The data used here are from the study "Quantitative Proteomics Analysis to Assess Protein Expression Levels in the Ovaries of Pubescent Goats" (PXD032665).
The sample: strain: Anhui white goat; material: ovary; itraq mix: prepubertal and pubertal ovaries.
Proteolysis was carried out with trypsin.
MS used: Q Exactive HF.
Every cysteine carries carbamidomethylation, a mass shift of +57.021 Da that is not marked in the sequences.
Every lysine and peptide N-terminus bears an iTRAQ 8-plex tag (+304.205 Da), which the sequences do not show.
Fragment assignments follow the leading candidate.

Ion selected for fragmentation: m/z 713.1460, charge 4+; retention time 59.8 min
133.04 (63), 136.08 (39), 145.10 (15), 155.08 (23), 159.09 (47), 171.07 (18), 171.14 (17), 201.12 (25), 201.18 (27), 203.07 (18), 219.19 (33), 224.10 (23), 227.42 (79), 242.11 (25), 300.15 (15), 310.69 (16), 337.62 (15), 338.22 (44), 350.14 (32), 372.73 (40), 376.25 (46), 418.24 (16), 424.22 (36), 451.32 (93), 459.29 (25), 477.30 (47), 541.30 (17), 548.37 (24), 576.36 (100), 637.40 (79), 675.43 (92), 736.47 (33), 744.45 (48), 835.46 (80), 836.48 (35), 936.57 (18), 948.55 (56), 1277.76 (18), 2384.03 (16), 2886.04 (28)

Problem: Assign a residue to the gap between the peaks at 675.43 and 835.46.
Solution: Delta = 160.03; match: cysteine (C) with carbamidomethylation (residue mass 160.03).

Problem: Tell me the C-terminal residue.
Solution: K (lysine).

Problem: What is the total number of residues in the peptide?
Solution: Residue count: 20.

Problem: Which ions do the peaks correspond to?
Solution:
133.04  immonium C(cam)
136.08  immonium Y
155.08  internal-PG
159.09  immonium W
201.12  internal-TV
242.11  internal-PGS
310.69  y2-17(2+)
350.14  internal-SDF
376.25  b1
451.32  y1
459.29  b2-18
477.30  b2
541.30  internal-PGSVTV
548.37  a3
576.36  b3
637.40  y2
675.43  b4
736.47  y3
835.46  b5
936.57  y5
948.55  b6

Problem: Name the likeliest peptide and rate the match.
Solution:
1. ATVVCLISDFYPGSVTVVWK | 0.99